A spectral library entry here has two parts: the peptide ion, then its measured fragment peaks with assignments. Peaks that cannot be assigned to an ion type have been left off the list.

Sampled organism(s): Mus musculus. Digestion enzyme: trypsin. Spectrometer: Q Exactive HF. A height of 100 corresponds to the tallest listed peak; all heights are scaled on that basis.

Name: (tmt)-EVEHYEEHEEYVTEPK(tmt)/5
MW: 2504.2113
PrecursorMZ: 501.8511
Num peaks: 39
102.055 60 immonium E
110.072 86 immonium H
136.076 71 immonium Y
230.170 37 intact tag
231.098 4 internal TE
237.168 59 y2++
241.082 3 internal EE-H2O
249.098 6 internal EH-H2O
259.093 4 internal EE
267.109 11 internal EH
293.113 3 internal YE
359.212 10 b1+
362.695 28 b4++
376.276 99 y1+
378.141 10 internal EEH-H2O
396.152 11 internal EEH
428.202 15 b8+++
444.227 8 b5++
458.282 13 b2+
471.216 21 b9+++
473.329 100 y2+
508.748 22 b6++
514.231 27 b10+++
525.195 5 internal EEHE
559.217 5 internal EHYE
573.270 44 b7++
584.360 7 y3-H2O+
587.324 45 b3+
632.795 4 b8-H2O++
641.799 35 b8++
696.388 5 a4+
706.321 31 b9++
724.383 23 b4+
770.843 33 b10++
852.374 5 b11++
887.447 10 b5+
1016.491 12 b6+
1117.539 4 a7+
1145.533 22 b7+
Confidence: 99%